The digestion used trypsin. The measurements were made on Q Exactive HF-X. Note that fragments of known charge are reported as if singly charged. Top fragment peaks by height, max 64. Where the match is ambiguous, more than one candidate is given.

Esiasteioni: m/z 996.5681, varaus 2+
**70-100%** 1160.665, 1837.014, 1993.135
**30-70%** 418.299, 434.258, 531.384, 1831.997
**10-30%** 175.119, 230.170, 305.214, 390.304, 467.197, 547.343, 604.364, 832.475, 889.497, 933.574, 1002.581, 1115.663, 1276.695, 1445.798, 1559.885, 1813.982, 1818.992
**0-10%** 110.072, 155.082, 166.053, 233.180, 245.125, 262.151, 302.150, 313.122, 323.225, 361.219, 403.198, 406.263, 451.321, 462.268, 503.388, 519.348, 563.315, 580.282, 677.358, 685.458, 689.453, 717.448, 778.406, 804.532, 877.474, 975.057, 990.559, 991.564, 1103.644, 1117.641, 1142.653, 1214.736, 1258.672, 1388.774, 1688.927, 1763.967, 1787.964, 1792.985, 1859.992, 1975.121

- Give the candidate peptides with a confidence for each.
  [TMTpro]-ELGIDGLIVTNTTVSR
How sure: secure

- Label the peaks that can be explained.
  175.119: y1, 245.125: y2-NH3, 262.151: y2, 305.214: whole tag, 361.219: y3, 406.263: a1, 434.258: b1, 462.268: y4, 519.348: a2, 547.343: b2, 563.315: y5, 604.364: b3, 677.358: y6, 689.453: a4, 717.448: b4, 778.406: y7, 832.475: b5, 877.474: y8, 889.497: b6, 990.559: y9, 1002.581: b7, 1103.644: y10, 1115.663: b8, 1142.653: y11-H2O, 1160.665: y11, 1214.736: b9, 1258.672: y12-NH3, 1388.774: y13, 1445.798: y14

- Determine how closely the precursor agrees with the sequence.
  theoretical_mz=996.5685; error=-0.4 ppm.